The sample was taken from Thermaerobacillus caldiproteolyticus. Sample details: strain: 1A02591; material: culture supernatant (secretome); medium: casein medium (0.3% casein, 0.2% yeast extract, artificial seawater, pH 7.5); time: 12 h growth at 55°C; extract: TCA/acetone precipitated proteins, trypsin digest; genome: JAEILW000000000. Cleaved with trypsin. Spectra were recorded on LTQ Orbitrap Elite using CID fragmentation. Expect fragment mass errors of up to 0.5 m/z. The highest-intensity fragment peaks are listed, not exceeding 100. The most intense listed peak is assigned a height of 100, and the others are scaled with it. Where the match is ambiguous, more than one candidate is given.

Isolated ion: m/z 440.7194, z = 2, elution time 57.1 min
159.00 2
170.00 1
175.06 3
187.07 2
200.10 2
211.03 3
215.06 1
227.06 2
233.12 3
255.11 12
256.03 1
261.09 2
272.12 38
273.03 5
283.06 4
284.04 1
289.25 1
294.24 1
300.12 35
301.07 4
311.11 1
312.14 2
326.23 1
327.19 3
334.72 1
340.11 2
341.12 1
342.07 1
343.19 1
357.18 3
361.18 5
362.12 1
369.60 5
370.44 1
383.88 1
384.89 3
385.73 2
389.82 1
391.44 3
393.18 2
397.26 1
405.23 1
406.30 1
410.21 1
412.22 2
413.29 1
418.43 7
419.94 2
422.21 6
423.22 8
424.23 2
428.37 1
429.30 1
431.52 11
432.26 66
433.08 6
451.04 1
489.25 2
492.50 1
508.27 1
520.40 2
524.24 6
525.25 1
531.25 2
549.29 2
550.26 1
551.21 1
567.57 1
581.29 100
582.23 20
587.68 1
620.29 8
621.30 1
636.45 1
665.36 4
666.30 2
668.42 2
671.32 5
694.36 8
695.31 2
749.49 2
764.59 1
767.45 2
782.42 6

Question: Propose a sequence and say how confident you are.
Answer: WLGYGER, 0.95

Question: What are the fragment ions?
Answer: [(175.06, "y1"), (361.18, "y3"), (524.24, "y4"), (581.29, "y5"), (694.36, "y6"), (300.12, "b2"), (357.18, "b3"), (520.40, "b4"), (272.12, "a2"), (431.52, "prec-18^2"), (362.12, "y3 isotope"), (525.25, "y4 isotope"), (582.23, "y5 isotope"), (695.31, "y6 isotope")]

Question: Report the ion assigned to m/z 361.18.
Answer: The annotation at m/z 361.18 is y3, which stands for the last 3 residues (GER), charge 1+.

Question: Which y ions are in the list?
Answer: y1, y3, y4, y5 and y6.